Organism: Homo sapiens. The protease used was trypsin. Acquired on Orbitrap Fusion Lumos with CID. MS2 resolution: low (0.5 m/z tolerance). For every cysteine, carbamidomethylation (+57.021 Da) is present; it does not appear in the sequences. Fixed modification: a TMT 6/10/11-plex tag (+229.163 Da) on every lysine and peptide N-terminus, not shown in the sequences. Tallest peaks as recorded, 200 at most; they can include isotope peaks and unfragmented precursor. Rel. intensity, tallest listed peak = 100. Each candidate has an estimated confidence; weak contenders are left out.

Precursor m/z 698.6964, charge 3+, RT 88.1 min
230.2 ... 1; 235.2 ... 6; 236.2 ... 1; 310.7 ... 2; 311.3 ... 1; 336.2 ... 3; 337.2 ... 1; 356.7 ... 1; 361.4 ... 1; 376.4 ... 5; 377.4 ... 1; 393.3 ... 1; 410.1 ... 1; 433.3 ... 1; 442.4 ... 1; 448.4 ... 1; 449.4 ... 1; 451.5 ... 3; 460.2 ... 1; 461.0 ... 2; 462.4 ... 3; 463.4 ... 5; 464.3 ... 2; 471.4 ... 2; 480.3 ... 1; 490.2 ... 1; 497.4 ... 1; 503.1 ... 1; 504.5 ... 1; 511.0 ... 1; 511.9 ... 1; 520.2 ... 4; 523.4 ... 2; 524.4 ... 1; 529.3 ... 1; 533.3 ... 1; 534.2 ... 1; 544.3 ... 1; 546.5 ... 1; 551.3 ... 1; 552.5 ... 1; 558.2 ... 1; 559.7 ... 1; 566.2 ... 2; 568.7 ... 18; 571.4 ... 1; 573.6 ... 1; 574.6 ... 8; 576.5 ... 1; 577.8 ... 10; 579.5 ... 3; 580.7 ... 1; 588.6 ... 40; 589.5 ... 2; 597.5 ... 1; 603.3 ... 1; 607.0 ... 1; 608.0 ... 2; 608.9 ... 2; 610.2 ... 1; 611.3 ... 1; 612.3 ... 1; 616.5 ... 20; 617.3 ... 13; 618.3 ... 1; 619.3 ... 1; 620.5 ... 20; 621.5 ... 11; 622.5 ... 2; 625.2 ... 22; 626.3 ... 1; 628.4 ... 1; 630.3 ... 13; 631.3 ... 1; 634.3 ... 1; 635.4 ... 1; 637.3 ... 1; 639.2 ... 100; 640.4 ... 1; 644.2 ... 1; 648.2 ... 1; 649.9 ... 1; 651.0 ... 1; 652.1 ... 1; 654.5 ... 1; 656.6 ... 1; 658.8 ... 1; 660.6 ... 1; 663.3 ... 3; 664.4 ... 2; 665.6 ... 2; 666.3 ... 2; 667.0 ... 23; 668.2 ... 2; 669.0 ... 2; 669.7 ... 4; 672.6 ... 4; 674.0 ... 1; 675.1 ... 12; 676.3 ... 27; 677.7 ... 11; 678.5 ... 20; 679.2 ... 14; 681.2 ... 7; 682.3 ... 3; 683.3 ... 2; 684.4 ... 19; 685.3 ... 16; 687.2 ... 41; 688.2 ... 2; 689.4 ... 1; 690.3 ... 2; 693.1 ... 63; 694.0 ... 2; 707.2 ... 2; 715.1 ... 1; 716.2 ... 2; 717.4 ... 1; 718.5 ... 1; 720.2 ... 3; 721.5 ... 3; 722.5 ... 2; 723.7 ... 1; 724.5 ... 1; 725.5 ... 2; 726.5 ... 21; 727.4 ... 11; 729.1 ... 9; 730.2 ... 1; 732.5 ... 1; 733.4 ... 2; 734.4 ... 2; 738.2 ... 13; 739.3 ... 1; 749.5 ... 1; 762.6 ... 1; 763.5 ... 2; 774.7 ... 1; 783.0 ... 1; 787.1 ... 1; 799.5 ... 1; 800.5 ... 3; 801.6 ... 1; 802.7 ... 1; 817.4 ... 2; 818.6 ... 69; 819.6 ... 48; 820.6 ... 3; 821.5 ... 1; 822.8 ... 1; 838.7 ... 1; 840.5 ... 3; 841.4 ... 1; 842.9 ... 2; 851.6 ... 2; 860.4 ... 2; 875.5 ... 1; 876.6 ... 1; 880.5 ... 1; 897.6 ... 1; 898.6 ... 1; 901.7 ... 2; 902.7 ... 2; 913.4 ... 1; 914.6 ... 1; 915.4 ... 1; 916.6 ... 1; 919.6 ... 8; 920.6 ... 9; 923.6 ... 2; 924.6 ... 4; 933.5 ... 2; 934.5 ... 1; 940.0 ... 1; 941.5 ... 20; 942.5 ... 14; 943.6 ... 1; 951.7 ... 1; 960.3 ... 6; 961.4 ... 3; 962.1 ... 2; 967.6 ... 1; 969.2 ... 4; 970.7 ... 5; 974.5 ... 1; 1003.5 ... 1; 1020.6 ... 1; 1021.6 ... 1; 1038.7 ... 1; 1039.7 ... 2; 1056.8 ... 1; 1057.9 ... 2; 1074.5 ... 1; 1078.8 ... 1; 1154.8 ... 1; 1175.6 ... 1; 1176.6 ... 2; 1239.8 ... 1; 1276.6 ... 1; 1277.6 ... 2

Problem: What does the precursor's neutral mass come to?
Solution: 2093.067 Da, i.e. (m/z − 1.00728) × 3.

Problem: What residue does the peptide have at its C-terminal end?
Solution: K = lysine.

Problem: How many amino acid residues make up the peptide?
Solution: 14 amino acid residues.

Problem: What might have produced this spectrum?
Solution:
  YSMDNTPHTPTPFK [99%]

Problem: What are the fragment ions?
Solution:
y1 +K: 376.4
y3 +PF: 620.5
y4 +T: 721.5
y5 +P: 818.6
y6 +T: 919.6
y8^2 +PH: 577.8
b4: 726.5
b5 +N: 840.5
b6 +T: 941.5
b8^2 +PH: 588.6
b9^2 +T: 639.2
b10^2 +P: 687.2
b11^2 +T: 738.2
y5-H2O: 800.5
y6-H2O: 901.7
y6-NH3: 902.7
b2-H2O: 462.4
b6-NH3: 924.6
b10-H2O^2: 678.5
b11-H2O^2: 729.1
b9-H2O^2 or b9-NH3^2: 630.3
precursor-H2O^3: 693.1
y1 isotope: 377.4
y3 isotope: 621.5
b4 isotope: 727.4
y5-H2O isotope: 801.6
b5 isotope: 841.4
b6 isotope: 942.5

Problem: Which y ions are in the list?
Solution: y1, y3, y4, y5, y6 and y8.